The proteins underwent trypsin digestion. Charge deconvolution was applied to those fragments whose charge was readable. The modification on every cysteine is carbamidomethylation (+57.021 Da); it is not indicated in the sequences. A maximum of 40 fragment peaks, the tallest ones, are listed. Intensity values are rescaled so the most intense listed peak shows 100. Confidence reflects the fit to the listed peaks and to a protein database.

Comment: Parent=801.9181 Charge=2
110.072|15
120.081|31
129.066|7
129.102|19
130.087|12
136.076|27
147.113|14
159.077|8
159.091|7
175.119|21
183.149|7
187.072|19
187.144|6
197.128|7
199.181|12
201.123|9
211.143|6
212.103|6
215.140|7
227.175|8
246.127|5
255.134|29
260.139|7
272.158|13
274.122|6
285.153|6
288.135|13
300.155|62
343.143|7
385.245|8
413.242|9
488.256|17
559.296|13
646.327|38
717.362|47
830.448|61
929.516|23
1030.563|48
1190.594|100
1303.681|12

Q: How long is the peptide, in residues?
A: Residues: 15.

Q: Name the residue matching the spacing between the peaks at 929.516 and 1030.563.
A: The spacing comes out at 101.047. That corresponds to threonine (T), residue mass 101.048.

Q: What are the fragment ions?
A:
175.119: y1
488.256: y4
559.296: y5
646.327: y6
717.362: y7
830.448: y8
929.516: y9
1030.563: y10
1190.594: y11
1303.681: y12
187.072: b2
300.155: b3
413.242: b4
159.077: a2
272.158: a3
385.245: a4
129.066: internal-AG
199.181: internal-LI-CO
201.123: internal-TV
227.175: internal-LI
246.127: internal-IC-CO
274.122: internal-IC

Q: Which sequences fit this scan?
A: N[Deamidated]ALICTVLASAGQQR
Est. probability: 0.98

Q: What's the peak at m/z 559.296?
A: Peak at m/z 559.296, assigned y5: the last 5 residues (AGQQR), charge 1+.

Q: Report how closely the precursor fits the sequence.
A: The theoretical m/z is 801.9170, which gives an error of +1.3 ppm.

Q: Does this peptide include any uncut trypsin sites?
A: No missed cleavages.

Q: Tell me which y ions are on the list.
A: y1, y4, y5, y6, y7, y8, y9, y10, y11 and y12.